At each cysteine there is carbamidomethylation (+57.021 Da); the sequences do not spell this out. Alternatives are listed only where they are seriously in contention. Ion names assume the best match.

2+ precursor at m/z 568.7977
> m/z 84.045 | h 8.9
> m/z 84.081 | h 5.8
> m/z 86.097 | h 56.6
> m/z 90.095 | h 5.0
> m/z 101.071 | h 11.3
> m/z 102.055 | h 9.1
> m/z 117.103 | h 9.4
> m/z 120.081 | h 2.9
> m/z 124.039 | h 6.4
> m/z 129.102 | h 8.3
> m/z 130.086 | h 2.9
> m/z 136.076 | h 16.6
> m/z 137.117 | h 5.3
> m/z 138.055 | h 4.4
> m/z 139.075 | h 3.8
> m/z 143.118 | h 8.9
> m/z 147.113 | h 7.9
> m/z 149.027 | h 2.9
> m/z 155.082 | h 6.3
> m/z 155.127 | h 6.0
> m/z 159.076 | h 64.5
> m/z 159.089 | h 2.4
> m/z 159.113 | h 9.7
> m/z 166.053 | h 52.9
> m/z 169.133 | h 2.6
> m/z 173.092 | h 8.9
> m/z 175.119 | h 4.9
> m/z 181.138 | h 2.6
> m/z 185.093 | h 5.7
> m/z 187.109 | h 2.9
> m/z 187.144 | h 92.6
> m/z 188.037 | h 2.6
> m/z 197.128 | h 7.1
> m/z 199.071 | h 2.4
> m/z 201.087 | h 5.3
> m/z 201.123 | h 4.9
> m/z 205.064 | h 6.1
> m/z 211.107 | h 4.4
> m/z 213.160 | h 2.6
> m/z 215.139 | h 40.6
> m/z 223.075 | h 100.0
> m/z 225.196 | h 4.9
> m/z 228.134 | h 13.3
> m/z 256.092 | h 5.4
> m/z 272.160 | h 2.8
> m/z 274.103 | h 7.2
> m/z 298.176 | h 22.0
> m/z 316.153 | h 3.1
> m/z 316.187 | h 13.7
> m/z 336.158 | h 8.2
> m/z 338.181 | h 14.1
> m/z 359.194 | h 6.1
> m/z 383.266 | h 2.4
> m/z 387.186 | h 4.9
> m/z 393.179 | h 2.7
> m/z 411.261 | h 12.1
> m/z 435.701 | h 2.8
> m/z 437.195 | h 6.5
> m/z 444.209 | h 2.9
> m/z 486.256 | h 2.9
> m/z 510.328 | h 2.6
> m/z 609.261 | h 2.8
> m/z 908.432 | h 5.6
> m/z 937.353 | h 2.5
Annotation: 166.053 is y(1), 223.075 is y(2), 336.158 is y(3), 393.179 is y(4), 609.261 is y(6), 215.139 is b(2), 316.187 is b(3), 102.055 is y(1)-64, 159.076 is y(2)-64, 205.064 is y(2)-18, 272.160 is y(3)-64, 197.128 is b(2)-18, 298.176 is b(3)-18, 411.261 is b(4)-18, 510.328 is b(5)-18, 187.144 is a(2), 213.160 is int. LV, 228.134 is int. GIG, 256.092 is int. DTG-18, 274.103 is int. DTG, 316.153 is int. VDT, 387.186 is int. DTGI, 86.097 is imm L/I
Proposed sequence: TLTLVDTGIGM[+15.9949]
Confidence in the match: tentative
Alternative assignments: TLTIVDTGIGM[+15.9949] (tentative)
Observed mass: 1135.581 Da

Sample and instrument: The analysed material came from Homo sapiens. SILAC-SPROX was used to compare protein folding stability between breast cancer cell lines, here MCF-7 and MDA-MB-231. Each run holds a mix of light- and heavy-labelled lysates from the two cell lines exposed to one chemical denaturant concentration before methionine oxidation. Three experimental replicates of 12 runs each were acquired. Recorded for this sample: method: SILAC-SPROX, Q Exactive; silac mixed cell lines: MCF-7 and MDA-MB-231. The technique used to fragment the peptides was HCD.